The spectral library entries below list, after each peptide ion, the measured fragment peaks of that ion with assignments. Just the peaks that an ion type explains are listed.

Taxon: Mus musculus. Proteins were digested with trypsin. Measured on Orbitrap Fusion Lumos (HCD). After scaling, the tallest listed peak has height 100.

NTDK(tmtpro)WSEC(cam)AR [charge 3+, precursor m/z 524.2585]
622.263;100 "y_5"
159.092;62 "immonium W"
808.343;58 "y_6"
305.215;51 "tag ion"
175.119;30 "y_1"
216.098;29 "b_2"
535.230;27 "y_4"
406.188;24 "y_3"
188.103;23 "a_2"
548.338;21 "int(DK(tmtpro))"
678.339;21 "y_8(2+)"
620.827;17 "y_7(2+)"
382.214;17 "b_4(2+)"
199.072;15 "b_2-17"
763.428;10 "b_4"
198.088;10 "b_2-18"
389.161;10 "y_3-17"
649.386;9 "int(TDK(tmtpro))"
313.115;8 "b_3-18"
217.082;8 "int(TD)"
246.156;7 "y_2"
373.212;7 "b_4-18(2+)"
314.099;6 "b_3-17"
158.092;5 "y_1-17"
746.403;5 "b_4-17"
189.087;5 "int(TD-28)"
229.130;4 "y_2-17"
791.321;4 "y_6-17"
373.708;4 "b_4-17(2+)"
331.126;4 "b_3"
Posterior probability: 99%

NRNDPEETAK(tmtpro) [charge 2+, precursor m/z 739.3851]
500.222;100 "b_4"
978.545;38 "y_6"
730.872;14 "p-17(2+)"
483.196;8 "b_4-17"
451.321;8 "y_1"
623.406;8 "y_3"
305.215;7 "tag ion"
752.448;6 "y_4"
254.125;5 "b_2-17"
522.356;5 "y_2"
726.316;5 "b_6"
855.363;4 "b_7"
960.533;3 "y_6-18"
385.197;2 "b_3"
Posterior probability: 99%